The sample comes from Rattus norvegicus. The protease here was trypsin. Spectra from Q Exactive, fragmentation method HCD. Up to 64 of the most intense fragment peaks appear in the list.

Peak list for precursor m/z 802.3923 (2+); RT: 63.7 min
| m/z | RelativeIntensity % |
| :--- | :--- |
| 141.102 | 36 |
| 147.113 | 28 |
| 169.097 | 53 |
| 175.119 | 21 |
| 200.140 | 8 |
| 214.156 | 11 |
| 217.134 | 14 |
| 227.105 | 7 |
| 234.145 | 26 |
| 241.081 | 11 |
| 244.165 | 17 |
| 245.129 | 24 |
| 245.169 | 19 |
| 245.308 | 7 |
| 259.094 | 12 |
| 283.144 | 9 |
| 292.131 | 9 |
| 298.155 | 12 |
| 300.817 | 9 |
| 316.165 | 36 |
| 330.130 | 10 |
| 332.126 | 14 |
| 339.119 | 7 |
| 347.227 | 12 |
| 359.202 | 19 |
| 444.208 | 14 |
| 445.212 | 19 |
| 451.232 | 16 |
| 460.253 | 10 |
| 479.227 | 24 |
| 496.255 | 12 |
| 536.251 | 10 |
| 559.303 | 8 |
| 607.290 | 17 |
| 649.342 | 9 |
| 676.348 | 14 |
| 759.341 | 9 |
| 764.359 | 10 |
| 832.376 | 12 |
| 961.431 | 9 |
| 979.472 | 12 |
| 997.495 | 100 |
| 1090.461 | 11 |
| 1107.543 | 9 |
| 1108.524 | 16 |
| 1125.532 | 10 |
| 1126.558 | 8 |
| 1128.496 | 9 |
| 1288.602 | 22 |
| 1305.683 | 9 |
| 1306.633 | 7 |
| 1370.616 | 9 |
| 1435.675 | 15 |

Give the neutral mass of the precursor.
The value is 1602.770 Da, the product of (m/z − 1.00728) and 2.

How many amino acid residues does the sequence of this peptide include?
Length: 14 residues.

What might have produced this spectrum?
APFYQPSHAEELSK
How sure: very strong, 99%

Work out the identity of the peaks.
{"141.10": "a2", "147.11": "y1", "169.10": "b2", "217.13": "int PF-CO", "234.15": "y2", "245.13": "int PF", "298.16": "b3-H2O", "316.17": "b3", "330.13": "int AEE", "347.23": "y3", "451.23": "a4", "479.23": "b4", "536.25": "int PFYQ", "607.29": "b5", "676.35": "y6", "979.47": "y9-H2O", "997.50": "y9", "1107.54": "y10-H2O", "1108.52": "y10-NH3", "1125.53": "y10", "1128.50": "b10", "1288.60": "y11", "1370.62": "b12", "1435.68": "y12"}

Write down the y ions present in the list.
y1, y2, y3, y6, y9, y10, y11 and y12.

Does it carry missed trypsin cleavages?
Missed sites: 0.

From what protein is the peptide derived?
Ectonucleotide pyrophosphatase/phosphodiesterase family member 3 (Enpp3, P97675), residues 545 to 558.